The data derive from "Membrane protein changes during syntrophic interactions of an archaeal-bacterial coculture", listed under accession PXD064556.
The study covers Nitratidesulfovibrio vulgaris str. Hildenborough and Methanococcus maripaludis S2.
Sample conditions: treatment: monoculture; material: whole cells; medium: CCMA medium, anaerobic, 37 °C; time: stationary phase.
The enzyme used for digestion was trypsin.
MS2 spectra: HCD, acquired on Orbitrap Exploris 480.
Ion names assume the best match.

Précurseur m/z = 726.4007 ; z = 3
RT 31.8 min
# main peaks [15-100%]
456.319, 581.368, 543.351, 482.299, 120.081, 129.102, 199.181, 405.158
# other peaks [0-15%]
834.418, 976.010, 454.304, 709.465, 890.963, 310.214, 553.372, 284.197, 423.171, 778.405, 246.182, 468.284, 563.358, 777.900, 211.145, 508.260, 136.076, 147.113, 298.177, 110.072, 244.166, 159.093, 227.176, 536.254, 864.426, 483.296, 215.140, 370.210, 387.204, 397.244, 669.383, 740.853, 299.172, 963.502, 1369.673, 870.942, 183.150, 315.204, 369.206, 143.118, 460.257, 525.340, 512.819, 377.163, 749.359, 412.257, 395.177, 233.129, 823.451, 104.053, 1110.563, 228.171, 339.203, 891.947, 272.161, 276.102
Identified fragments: immonium H (110.072); y1-H2O (129.102); y1 (147.113); a2 (199.181); b2 (227.176); y5-NH3^2 (272.161); b3 (284.197); y13-NH3^2 (740.853); y13^2 (749.359); y15^2 (834.418); y16^2 (890.963); y18^2 (976.010); y12 (1369.673)
Putative IDs:
  IIGILGIQGDIEEHEDAVKK (0.90)
Modifications: none; Chemical formula: C96H161N25O32; Theoretical neutral mass: 2176.1739 Da; Bond coverage: 7 of 19; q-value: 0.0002; From protein: Pyridoxal 5'-phosphate synthase subunit PdxT (pdxT, P0C036); Position in protein: 3-22; Protein's organism: Methanococcus maripaludis; Neutral mass: 2176.180 Da; Order taken from the database: G6-I7, G9-K19